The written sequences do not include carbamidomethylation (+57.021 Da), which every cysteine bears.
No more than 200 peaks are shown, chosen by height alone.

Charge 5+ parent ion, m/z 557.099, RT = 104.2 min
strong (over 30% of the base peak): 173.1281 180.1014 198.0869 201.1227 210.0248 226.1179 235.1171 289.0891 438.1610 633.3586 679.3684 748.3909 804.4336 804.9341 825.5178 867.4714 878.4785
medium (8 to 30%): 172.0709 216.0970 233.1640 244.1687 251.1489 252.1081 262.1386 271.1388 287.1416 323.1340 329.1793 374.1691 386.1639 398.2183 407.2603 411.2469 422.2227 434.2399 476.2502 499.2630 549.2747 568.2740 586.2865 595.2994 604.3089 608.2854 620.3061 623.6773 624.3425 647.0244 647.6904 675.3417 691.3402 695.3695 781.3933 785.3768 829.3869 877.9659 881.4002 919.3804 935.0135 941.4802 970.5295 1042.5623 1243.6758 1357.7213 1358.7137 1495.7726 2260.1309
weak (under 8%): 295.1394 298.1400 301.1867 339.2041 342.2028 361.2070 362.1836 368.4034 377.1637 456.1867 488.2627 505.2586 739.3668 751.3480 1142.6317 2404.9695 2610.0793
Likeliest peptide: NGVDLSIGSALFLHNTFKPHPEFLK 99%
Molecular formula: C130H197N33O35 | Bonds covered: 13 of 24 | From protein: Thyroxine-binding globulin (LOC106580072, A0A1S3NL72) | Residues the ladder does not order: N1-G2, L5-S6, I7-S9, A10-L11, L13-H14, F17-K18, P19-H20, P21-E22, F23-K25
Peak identities: y3 +FLK (407.2603) | y5 +PE (633.3586) | y7 +PH (867.4714) | y7(2+) (434.2399) | y9 +FK (1142.6317) | y10 +T (1243.6758) | y11 +N (1357.7213) | y11(2+) (679.3684) | y13(2+) +LH (804.4336) | y14(2+) +F (877.9659) | y16(3+) +AL (647.0244) | b2 +NG (172.0709) | b3 +V (271.1388) | b4 +D (386.1639) | b6 +LS (586.2865) | b6-18 (568.2740) | b8-17 (739.3668) | int. GSA-18 (198.0869) | int. GSA (216.0970) | int. IGSA (329.1793) | int. PEF (374.1691) | int. FLH (398.2183) | y13(2+)+i (804.9341)

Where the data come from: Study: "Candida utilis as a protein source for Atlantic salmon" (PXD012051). In terms of species, the sample is from Salmo salar. Proteins were proteolysed with trypsin. Source instrument: Q Exactive.